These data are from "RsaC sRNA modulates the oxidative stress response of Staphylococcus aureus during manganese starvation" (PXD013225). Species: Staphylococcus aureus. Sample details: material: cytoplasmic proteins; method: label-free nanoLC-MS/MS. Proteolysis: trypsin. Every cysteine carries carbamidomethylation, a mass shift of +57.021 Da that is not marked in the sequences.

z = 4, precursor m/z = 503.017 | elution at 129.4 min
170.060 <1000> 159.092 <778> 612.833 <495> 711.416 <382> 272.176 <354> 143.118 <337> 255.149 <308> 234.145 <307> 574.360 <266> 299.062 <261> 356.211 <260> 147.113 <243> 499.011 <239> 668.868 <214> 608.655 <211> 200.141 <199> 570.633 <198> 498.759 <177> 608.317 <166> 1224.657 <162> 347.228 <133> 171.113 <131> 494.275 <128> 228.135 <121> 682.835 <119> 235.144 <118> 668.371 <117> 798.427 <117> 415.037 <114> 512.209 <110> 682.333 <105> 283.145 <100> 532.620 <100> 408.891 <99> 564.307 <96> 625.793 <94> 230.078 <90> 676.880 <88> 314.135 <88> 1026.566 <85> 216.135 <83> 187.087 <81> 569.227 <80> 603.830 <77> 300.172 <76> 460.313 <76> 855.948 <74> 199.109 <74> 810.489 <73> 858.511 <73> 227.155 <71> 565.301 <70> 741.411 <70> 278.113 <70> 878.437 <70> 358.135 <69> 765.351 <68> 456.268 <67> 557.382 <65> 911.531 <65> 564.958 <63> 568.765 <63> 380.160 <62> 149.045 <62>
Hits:
1. WLNDGAKPTDTVHNILSK	99%
Modifications: none; Calculated monoisotopic mass: 2008.0378 Da; Cleavages seen: 15 of 17; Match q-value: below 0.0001; Protein match: Small ribosomal subunit protein bS16 (rpsP, P66439); Observed mass: 2008.039 Da; Order not shown by the fragments: W1-L2, G5-A6
Annotation:
m/z 147.11: y1+
m/z 159.09: immonium W
m/z 171.11: int(PT-CO)
m/z 199.11: int(PT)
m/z 200.14: int(AK)
m/z 216.14: y2-H2O+
m/z 228.14: int(LN)
m/z 230.08: int(ND)
m/z 234.15: y2+
m/z 272.18: a2+
m/z 300.17: b2+
m/z 314.14: int(PTD)
m/z 347.23: y3+
m/z 356.21: y6++
m/z 358.14: int(NDGA)
m/z 408.89: y11+++
m/z 456.27: y8++
m/z 460.31: y4+
m/z 494.28: y14+++
m/z 498.76: precursor-NH3++++
m/z 499.01: precursor-NH3++++ 13C
m/z 512.21: b4-NH3+
m/z 532.62: y15+++
m/z 564.31: y10++
m/z 570.63: y16+++
m/z 574.36: y5+
m/z 603.83: y11-H2O++
m/z 612.83: y11++
m/z 668.37: y12-NH3++
m/z 676.88: y12++
m/z 711.42: y6+
m/z 798.43: y15++
m/z 810.49: y7+
m/z 911.53: y8+
m/z 1026.57: y9+
m/z 1224.66: y11+